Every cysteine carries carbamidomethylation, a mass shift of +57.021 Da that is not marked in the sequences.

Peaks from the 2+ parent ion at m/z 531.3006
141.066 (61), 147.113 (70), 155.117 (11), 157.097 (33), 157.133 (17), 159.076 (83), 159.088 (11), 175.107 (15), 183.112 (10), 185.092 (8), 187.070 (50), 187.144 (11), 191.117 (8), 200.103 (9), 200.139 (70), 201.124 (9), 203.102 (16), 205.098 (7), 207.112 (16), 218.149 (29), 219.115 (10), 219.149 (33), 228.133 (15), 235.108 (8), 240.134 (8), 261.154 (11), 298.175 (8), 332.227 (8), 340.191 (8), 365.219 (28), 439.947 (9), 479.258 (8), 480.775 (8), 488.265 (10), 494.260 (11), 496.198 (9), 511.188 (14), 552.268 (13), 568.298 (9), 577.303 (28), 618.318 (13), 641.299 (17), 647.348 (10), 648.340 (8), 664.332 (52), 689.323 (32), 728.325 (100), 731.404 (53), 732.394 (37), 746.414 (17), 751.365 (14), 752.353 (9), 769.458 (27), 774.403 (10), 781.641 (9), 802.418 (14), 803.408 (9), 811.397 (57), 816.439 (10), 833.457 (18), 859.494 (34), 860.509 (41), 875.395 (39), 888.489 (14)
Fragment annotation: 147.11 is y1+, 859.49 is y7+, 689.32 is b6+, 746.41 is y6+, 203.10 is b2+, 175.11 is a2+, 802.42 is b7+, 552.27 is b5+, 647.35 is y5+, 185.09 is b2-H2O+, 298.18 is b3-H2O+, 480.78 is y8++
Shortlist:
#1 TTLVDHLIK, carrying a sodium ion in place of a proton (+21.982 Da) at an undetermined site (highly likely)
Protein match: Large ribosomal subunit assembly factor BipA (bipA, A0A150WCS3)
Precursor neutral mass: 1060.587 Da

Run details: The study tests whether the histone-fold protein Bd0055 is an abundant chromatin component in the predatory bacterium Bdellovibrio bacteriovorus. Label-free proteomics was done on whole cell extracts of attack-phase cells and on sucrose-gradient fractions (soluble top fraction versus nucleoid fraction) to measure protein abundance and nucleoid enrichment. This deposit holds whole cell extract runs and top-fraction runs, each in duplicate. The sample: organism: Bdellovibrio bacteriovorus; material: cells; extract: whole cell extract; method: Q Exactive, HCD, 120 min gradient. Protease used: trypsin. Peptides were fragmented with HCD.